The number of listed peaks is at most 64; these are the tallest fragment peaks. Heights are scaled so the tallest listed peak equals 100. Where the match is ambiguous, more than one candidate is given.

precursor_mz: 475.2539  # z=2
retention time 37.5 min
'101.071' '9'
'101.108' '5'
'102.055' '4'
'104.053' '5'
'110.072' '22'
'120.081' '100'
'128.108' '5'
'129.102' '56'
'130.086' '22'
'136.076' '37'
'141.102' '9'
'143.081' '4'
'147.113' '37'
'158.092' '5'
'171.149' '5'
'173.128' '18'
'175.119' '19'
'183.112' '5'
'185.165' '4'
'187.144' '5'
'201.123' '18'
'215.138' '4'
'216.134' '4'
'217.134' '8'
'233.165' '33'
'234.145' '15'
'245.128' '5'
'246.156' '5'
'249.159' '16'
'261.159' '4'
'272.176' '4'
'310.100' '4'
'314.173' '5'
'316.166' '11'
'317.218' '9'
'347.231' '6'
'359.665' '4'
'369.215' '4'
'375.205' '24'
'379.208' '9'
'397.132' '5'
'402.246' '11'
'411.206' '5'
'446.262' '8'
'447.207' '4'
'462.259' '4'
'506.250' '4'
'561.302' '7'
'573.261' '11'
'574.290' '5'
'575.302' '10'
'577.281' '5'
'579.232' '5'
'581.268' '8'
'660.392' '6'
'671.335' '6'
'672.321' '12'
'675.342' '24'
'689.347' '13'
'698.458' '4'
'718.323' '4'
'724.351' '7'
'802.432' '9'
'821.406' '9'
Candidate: KPFAMPMK (0.98)
Chemical formula: C44H72N10O9S2; Monoisotopic mass: 948.4925 Da; Mass error: +0.8 ppm; Matched intensity: 40%; Organism: Drosophila melanogaster; Precursor neutral mass: 948.493 Da
What each peak is:
imm F 120.081
y1-H2O 129.102
y1 147.113
y3 375.205
y1-NH3 130.086
PFA internal 316.166
b5 575.302
y7 821.406
y6 724.351
imm M 104.053
y5 577.281
y7^2+ 411.206
a1 101.108
y4 506.250
PFAM internal 447.207
Another precursor seems to contribute: FLQDEGIK, 2+, precursor 475.25. Ions: b2 261.159, y3 317.218, y4 446.262, y6 689.347, y7 802.432

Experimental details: The sample comes from Drosophila melanogaster. The peptides come from proteins digested with trypsin. The instrument was Q Exactive, and the fragmentation method was HCD.